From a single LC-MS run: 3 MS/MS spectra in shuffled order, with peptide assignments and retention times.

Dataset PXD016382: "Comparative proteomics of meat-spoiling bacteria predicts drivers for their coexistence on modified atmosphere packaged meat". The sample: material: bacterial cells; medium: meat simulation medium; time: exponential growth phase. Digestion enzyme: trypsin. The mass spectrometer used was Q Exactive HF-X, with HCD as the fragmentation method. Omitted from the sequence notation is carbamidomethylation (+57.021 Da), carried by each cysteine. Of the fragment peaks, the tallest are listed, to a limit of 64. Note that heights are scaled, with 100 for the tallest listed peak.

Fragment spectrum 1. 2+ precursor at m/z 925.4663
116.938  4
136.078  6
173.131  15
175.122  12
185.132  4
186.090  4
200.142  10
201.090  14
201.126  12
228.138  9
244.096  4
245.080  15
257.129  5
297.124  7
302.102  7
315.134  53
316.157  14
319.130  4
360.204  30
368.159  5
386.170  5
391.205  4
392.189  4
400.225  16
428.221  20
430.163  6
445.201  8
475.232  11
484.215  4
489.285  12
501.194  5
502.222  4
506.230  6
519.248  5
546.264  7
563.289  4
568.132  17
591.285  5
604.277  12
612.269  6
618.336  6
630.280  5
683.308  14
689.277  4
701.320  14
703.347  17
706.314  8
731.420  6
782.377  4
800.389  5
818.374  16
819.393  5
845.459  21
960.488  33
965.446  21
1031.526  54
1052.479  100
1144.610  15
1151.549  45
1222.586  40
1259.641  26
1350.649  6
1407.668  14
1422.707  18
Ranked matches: {"AENLYDIAN(deam)NLESNLR": "95%"}
Assignments: {"175.12": "y1", "489.29": "y4", "731.42": "y6", "845.46": "y7", "960.49": "y8", "1031.53": "y9", "1144.61": "y10", "1259.64": "y11", "1422.71": "y12", "201.09": "b2", "315.13": "b3", "428.22": "b4", "591.29": "b5", "706.31": "b6", "819.39": "b7", "703.35": "y12-17^2", "297.12": "b3-18", "400.23": "a4", "563.29": "a5", "391.21": "NLY internal", "392.19": "LYD internal", "506.23": "NLYD internal", "136.08": "immonium Y"}
RT: 51.7 min

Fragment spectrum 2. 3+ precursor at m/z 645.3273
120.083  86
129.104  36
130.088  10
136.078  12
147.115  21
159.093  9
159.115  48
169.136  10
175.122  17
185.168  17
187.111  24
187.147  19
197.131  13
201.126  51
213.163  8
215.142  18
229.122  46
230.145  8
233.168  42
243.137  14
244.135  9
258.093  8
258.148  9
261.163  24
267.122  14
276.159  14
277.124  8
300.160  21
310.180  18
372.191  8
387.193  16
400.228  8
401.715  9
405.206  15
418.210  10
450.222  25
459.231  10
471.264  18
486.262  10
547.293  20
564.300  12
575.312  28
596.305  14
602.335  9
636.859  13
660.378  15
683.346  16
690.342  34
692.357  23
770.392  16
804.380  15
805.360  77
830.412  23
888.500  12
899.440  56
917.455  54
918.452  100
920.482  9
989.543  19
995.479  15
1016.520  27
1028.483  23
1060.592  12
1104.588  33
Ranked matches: {"VGDKAPDFSVLDN(deam)GLEEK": "99%"}
Assignments: {"147.12": "y1", "276.16": "y2", "405.21": "y3", "575.31": "y5", "690.34": "y6", "805.36": "y7", "918.45": "y8", "400.23": "b4", "471.26": "b5", "683.35": "b7", "830.41": "b8", "917.46": "b9", "459.23": "b9^2", "1016.52": "b10", "130.09": "y1-17", "258.15": "y2-18", "387.19": "y3-18", "899.44": "b9-18", "450.22": "b9-18^2", "129.10": "a2", "244.14": "a3", "159.12": "SV-28 internal", "185.17": "VL-28 internal", "187.11": "SV internal", "201.13": "LD-28 internal", "213.16": "VL internal", "215.14": "LE-28 internal", "229.12": "LD internal", "243.14": "LE internal", "300.16": "GLE internal", "372.19": "GDKA internal", "120.08": "immonium F"}
RT: 50.4 min

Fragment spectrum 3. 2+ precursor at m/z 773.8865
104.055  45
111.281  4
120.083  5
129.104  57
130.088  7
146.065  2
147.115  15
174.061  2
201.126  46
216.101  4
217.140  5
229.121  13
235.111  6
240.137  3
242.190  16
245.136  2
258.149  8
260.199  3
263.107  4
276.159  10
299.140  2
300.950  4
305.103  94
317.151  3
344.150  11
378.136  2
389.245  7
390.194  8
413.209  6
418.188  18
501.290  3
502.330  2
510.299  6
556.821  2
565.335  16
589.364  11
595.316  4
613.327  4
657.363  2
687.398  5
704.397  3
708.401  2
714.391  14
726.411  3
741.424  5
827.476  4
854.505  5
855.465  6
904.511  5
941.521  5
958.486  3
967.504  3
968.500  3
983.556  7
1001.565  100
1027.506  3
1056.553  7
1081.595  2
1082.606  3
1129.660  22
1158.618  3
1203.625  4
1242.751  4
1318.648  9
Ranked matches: {"DIDFN(deam)NLGFSYIK": "95%"}
Assignments: {"147.12": "y1", "260.20": "y2", "510.30": "y4", "657.36": "y5", "714.39": "y6", "827.48": "y7", "941.52": "y8", "1056.55": "y9", "1203.63": "y10", "1318.65": "y11", "229.12": "b2", "344.15": "b3", "129.10": "y1-18", "130.09": "y1-17", "242.19": "y2-18", "201.13": "a2", "378.14": "DFN(deam) internal", "120.08": "immonium F"}
RT: 60.7 min